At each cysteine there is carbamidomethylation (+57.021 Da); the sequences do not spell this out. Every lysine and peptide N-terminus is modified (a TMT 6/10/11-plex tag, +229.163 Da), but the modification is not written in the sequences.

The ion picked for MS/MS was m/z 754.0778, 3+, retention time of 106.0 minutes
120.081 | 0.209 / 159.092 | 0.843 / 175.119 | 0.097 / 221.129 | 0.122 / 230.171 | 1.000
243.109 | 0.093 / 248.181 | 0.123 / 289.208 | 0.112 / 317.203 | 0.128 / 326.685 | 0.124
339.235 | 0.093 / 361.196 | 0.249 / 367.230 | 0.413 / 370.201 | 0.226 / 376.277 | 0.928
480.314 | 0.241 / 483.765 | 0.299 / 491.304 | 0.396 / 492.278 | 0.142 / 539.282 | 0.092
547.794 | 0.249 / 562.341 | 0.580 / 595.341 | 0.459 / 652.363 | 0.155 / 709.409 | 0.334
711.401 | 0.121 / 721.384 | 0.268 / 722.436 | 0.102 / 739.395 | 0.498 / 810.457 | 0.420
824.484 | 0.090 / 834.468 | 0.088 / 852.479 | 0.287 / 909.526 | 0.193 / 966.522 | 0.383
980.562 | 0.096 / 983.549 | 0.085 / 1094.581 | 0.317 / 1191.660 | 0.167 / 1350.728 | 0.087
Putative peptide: HIDGSLNQWAVTFADK (prob. 99%)
PTMs: only the fixed ones | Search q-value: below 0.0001 | From protein: DmX-like protein 2 (Dmxl2, Q8BPN8) | Stretches of unproven order: none
Annotation: 120.08: imm. F, 159.09: imm. W, 230.17: cleaved tag, 243.11: internal-NQ, 326.69: b4^2, 339.24: a1, 361.20: b5-H2O^2, 367.23: b1, 370.20: b5^2, 376.28: y1, 480.31: b2, 483.77: b7^2, 491.30: y2, 539.28: b8-NH3^2, 547.79: b8^2, 562.34: y3, 595.34: b3, 652.36: b4, 709.41: y4, 711.40: a5, 721.38: b5-H2O, 739.40: b5, 810.46: y5, 824.48: a6, 834.47: b6-H2O, 852.48: b6, 909.53: y6, 966.52: b7, 980.56: y7, 1094.58: b8

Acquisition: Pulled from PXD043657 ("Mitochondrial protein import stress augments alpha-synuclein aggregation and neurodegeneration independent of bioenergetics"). The sample was sourced from Mus musculus. Recorded for this sample: material: spinal cord, Triton X-100 insoluble fraction; extract: 0.5% Triton X-100 insoluble fraction. Protein cleavage by trypsin. Note that the instrument was Orbitrap Fusion Lumos.